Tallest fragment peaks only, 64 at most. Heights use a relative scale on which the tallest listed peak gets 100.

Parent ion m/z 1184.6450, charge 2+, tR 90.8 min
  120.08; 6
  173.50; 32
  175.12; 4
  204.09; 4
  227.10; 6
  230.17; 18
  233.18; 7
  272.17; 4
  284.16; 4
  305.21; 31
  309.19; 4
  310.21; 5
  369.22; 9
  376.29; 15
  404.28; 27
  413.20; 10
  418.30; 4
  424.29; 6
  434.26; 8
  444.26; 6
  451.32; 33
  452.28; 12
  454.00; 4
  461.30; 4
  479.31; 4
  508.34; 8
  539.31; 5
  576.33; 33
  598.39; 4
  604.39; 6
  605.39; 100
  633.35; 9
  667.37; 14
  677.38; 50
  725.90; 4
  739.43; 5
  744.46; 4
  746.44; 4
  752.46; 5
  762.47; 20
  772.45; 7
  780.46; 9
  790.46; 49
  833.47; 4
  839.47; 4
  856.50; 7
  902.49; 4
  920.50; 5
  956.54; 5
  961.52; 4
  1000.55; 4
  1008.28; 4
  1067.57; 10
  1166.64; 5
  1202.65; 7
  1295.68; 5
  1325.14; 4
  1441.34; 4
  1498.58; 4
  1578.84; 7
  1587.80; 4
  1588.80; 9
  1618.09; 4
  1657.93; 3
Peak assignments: 451.32 [y1 +K[TMTpro]]; 508.34 [y2 +G]; 605.39 [y3 +P]; 920.50 [y6 +EGE]; 1067.57 [y7 +F]; 1166.64 [y8 +V]; 1295.68 [y9 +E]; 1578.84 [y12 +PSV]; 404.28 [b1 +[TMTpro]-V]; 461.30 [b2 +G]; 576.33 [b3 +D]; 677.38 [b4 +T]; 790.46 [b5 +I]; 1202.65 [b9]; 902.49 [y6-H2O]; 772.45 [b5-H2O]; 956.54 [b7-H2O]; 376.29 [a1]; 762.47 [a5]; 227.10 [int(EP)]; 284.16 [int(PSV)]; 413.20 [int(PSVE)]; 120.08 [imm. F]; 305.21 [whole tag]
Best hit: [TMTpro]-VGDTIPSVEVFEGEPGK[TMTpro]
Estimated confidence: high
Competing matches: -
Calculated mass: 2367.2819 Da
Bonds covered: 12 of 16
Precursor neutral mass: 2367.275 Da
Stretches of unproven order: P6-V8, E12-E14

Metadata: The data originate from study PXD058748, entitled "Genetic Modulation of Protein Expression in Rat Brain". Organism of origin: Rattus norvegicus. Sample details: material: whole brain. Enzyme: trypsin. Spectra were acquired by HCD fragmentation; the instrument was Orbitrap Fusion.